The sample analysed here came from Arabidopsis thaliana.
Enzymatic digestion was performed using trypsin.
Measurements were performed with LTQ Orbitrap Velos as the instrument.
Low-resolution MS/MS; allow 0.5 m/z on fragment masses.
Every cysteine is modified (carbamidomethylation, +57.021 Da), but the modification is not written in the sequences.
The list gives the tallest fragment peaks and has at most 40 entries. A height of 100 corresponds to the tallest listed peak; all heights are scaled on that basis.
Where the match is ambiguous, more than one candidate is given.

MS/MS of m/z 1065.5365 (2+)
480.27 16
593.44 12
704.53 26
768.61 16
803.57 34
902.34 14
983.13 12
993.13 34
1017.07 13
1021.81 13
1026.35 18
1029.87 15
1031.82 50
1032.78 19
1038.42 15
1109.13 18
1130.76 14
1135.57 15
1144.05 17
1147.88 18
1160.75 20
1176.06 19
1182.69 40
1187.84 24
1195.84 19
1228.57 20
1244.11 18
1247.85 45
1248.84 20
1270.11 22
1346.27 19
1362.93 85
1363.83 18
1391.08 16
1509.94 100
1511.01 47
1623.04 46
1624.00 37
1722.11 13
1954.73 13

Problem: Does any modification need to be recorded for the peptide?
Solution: Modifications to report: none.

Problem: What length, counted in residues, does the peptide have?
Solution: Number of residues: 19.

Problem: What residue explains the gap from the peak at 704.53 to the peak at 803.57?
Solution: A gap of 99.04 fits valine (V), residue mass 99.07.

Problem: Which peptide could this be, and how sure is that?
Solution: GFGFVIFDSEEVVDELLSK
How sure: firm, 99%

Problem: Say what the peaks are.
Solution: 593.44 is a6+ | 704.53 is y6+ | 768.61 is b7+ | 803.57 is y7+ | 1031.82 is y9+ | 1032.78 is y9+ iso1 | 1160.75 is y10+ | 1247.85 is y11+ | 1248.84 is y11+ iso1 | 1362.93 is y12+ | 1363.83 is y12+ iso1 | 1509.94 is y13+ | 1511.01 is y13+ iso1 | 1623.04 is y14+ | 1624.00 is y14+ iso1 | 1722.11 is y15+

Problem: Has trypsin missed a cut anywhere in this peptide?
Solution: There are none.

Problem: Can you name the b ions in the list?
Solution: b7.

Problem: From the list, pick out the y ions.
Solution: y6, y7, y9, y10, y11, y12, y13, y14 and y15.

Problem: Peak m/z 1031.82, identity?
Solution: The annotation at m/z 1031.82 is y9+, which stands for the last 9 residues (EVVDELLSK), charge 1+.